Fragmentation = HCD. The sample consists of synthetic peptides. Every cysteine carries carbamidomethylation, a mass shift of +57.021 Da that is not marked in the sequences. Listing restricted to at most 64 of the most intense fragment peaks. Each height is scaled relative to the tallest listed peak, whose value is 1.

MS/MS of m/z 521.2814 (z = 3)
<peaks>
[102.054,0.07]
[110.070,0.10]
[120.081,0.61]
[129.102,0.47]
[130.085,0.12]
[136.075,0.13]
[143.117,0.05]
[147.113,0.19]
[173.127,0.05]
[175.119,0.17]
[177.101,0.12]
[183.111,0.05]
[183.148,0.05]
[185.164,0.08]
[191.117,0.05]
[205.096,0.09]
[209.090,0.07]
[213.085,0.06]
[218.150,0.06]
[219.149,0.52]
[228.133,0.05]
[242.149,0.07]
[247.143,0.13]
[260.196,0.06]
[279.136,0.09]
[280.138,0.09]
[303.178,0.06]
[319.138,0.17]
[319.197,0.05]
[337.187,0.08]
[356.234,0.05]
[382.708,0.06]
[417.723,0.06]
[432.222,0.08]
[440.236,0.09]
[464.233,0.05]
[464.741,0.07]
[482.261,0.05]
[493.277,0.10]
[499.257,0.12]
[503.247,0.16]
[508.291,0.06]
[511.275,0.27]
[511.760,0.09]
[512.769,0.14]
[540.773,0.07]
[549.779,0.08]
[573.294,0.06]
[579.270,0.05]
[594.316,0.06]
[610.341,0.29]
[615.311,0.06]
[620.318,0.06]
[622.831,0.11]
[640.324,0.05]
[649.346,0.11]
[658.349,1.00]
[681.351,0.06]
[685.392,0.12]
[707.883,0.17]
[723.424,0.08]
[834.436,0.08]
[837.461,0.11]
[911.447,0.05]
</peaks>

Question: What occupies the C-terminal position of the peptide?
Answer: Lysine, i.e. K.

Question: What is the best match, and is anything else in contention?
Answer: FVAVCRPLHYTAK
Estimated probability: 99%

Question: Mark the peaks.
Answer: 147.11 (y(1)+), 218.15 (y(2)+), 319.20 (y(3)+), 482.26 (y(4)+), 493.28 (y(8)++), 573.29 (y(9)++), 622.83 (y(10)++), 658.35 (y(11)++), 707.88 (y(12)++), 247.14 (b(2)+), 129.10 (y(1)-H2O+), 130.09 (y(1)-NH3+), 649.35 (y(11)-H2O++), 219.15 (a(2)+), 110.07 (Imm-H), 120.08 (Imm-F), 136.08 (Imm-Y)

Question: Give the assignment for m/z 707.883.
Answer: The annotation at m/z 707.883 is y(12)++, which stands for the last 12 residues (VAVCRPLHYTAK), charge 2+.